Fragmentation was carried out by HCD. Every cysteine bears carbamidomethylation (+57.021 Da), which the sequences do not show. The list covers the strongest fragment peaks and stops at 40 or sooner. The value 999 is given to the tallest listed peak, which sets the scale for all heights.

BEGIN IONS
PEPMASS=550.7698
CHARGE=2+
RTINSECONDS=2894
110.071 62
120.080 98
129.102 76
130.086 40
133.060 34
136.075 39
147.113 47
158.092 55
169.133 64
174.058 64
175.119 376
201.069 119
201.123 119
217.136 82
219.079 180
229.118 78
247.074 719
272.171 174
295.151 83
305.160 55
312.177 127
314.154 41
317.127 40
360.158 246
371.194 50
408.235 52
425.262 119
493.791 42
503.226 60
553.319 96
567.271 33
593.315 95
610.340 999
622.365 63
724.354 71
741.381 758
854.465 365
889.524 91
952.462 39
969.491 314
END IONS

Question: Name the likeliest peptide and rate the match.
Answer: {"MDLMGQLHR": "firm"}

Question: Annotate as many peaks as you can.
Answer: {"110.071": "imm. H", "158.092": "y1-NH3", "175.119": "y1", "201.123": "int. DL-CO", "219.079": "a2", "229.118": "int. DL", "247.074": "b2", "295.151": "y2-NH3", "312.177": "y2", "317.127": "int. MGQ", "360.158": "b3", "371.194": "y6^2+", "408.235": "y3-NH3", "425.262": "y3", "553.319": "y4", "593.315": "y5-NH3", "610.340": "y5", "724.354": "y6-NH3", "741.381": "y6", "854.465": "y7", "952.462": "y8-NH3", "969.491": "y8"}

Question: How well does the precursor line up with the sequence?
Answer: Calculated m/z: 550.7706; error: -1.5 ppm.

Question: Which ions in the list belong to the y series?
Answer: y1, y2, y3, y4, y5, y6, y7 and y8.

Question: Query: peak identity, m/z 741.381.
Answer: Ion: y6. m/z: 741.381. Corresponds to the last 6 residues (MGQLHR), charge 1+.